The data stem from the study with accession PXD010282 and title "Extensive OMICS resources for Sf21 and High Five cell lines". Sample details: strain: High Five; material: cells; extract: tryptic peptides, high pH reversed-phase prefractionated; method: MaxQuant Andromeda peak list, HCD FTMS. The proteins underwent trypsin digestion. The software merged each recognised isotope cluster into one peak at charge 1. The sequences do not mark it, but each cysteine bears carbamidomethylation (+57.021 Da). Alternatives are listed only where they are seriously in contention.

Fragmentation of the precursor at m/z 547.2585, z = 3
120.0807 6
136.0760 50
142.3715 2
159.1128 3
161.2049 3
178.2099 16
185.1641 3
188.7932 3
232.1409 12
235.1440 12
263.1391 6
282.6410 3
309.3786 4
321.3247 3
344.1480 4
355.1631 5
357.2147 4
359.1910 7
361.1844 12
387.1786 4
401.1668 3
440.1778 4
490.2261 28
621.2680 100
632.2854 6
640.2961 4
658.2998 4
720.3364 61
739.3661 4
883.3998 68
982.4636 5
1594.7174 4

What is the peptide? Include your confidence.
EGDVGSIVYVMEEGR
Confidence in the match: 99%

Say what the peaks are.
imm. Y (136.0760), y2 (232.1409), internal VY-28 (235.1440), internal VY (263.1391), internal VGSI (357.2147), y3 (361.1844), b4 (401.1668), b5-18 (440.1778), y4 (490.2261), y5 (621.2680), b7-18 (640.2961), b7 (658.2998), y6 (720.3364), b8-18 (739.3661), y7 (883.3998), y8 (982.4636)

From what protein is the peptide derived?
cGMP-dependent protein kinase (A0A097F6V5, Spodoptera frugiperda), residues 202 to 216; the same sequence is also encoded elsewhere (other genes: 1).

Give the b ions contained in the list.
b4 and b7.